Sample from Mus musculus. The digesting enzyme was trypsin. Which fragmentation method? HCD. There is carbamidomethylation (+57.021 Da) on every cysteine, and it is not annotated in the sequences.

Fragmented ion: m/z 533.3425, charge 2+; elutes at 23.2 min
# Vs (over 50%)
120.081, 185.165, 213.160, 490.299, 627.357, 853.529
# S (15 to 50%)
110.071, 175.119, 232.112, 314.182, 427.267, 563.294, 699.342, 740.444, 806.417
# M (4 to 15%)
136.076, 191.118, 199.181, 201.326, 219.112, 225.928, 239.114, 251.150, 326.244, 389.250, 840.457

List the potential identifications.
LVLLHTTIR (confidence 99%)

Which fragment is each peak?
imm(H) 110.071, y1 175.119, a2 185.165, b2 213.160, internal HT 239.114, internal LH 251.150, y5²⁺ 314.182, b3 326.244, y3 389.250, y7²⁺ 427.267, y4 490.299, y5 627.357, y6 740.444, y7 853.529